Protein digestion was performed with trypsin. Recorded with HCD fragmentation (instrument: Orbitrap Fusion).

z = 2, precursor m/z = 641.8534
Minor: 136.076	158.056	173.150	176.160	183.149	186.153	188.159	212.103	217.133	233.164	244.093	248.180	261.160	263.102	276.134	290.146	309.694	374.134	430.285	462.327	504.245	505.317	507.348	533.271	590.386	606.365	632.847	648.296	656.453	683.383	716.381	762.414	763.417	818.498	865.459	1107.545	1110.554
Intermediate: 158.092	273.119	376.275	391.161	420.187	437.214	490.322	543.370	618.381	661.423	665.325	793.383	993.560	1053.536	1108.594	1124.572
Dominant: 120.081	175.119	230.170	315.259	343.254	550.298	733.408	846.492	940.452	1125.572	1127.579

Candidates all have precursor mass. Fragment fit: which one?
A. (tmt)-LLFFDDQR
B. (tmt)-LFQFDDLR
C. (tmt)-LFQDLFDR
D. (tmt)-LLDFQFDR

Option C, (tmt)-LFQDLFDR. Ion types: b and y; matched: 4 for A, 8 for B, 14 for C and 8 for D.

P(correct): 99%
Assignments: [(120.081, "Imm-F"), (158.092, "y1-NH3"), (175.119, "y1"), (230.170, "whole tag"), (233.164, "int(LF-CO)"), (244.093, "int(QD)"), (261.160, "int(LF)"), (263.102, "int(FD)"), (273.119, "y2-NH3"), (276.134, "int(FQ)"), (290.146, "y2"), (315.259, "a1"), (343.254, "b1"), (391.161, "int(FQD)"), (420.187, "y3-NH3"), (437.214, "y3"), (462.327, "a2"), (490.322, "b2"), (504.245, "int(FQDL)"), (533.271, "y4-NH3"), (550.298, "y4"), (590.386, "a3"), (618.381, "b3"), (632.847, "precursor-H2O++"), (648.296, "y5-NH3"), (665.325, "y5"), (716.381, "b4-NH3"), (733.408, "b4"), (793.383, "y6"), (818.498, "a5"), (846.492, "b5"), (940.452, "y7"), (993.560, "b6"), (1108.594, "b7")]